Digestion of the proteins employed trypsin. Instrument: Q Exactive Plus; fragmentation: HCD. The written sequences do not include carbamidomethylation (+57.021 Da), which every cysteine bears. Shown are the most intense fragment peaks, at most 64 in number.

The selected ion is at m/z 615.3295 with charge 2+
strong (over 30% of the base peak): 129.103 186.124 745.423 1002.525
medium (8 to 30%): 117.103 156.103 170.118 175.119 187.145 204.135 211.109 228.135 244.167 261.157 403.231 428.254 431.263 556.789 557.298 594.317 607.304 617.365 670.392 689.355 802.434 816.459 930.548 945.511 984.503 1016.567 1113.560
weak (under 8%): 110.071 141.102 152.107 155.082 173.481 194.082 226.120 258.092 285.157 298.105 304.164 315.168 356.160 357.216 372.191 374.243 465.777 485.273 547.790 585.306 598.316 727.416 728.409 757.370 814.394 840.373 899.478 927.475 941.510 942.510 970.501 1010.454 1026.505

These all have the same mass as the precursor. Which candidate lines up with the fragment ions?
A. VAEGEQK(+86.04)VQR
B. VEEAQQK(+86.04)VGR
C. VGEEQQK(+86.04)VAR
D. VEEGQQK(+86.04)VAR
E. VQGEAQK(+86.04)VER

E, that is, VQGEAQK(+86.04)VER. Matching b and y ions: 2 for A, 1 for B, 2 for C, 2 for D and 10 for E.

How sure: probable
Peaks accounted for:
y8	1002.525
y5	745.423
y6	816.459
b2	228.135
y9-H2O(2+)	556.789
y9-NH3	1113.560
y1	175.119
b2-NH3	211.109
y4	617.365
y3	403.231
y7	945.511
y5-H2O	727.416
y2	304.164
b3	285.157